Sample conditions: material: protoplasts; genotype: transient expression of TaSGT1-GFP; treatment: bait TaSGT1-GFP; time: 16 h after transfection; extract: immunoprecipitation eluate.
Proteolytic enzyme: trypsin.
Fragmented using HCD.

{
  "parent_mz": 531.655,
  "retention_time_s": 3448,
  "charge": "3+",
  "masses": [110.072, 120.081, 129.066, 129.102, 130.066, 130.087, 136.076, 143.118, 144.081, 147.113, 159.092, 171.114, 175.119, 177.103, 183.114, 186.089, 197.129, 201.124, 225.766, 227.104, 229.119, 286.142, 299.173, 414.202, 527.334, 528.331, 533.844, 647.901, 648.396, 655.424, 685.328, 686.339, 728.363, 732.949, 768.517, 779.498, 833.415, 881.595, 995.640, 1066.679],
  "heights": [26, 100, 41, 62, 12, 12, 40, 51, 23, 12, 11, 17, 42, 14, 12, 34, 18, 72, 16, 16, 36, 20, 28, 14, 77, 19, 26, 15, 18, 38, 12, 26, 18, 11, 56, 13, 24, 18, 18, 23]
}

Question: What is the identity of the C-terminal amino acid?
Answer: Arginine, R.

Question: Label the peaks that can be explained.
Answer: 175.119 [y1 +R], 527.334 [y5], 655.424 [y6 +K], 768.517 [y7 +L], 881.595 [y8 +L], 995.640 [y9 +N], 1066.679 [y10 +A], 533.844 [y10²⁺], 647.901 [y12²⁺ +DI], 732.949 [y14²⁺ +GL], 129.066 [b2 +GA], 186.089 [b3 +G], 299.173 [b4 +L], 414.202 [b5 +D], 286.142 [int GLD]

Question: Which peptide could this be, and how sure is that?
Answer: GAGLDIANLLKPALAR (very high)

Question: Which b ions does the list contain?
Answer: b2, b3, b4 and b5.

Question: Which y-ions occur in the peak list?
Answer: y1, y5, y6, y7, y8, y9, y10, y12 and y14.

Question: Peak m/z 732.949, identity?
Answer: The peak at m/z 732.949 comes from y14²⁺, that is, the last 14 residues (GLDIANLLKPALAR), charge 2+.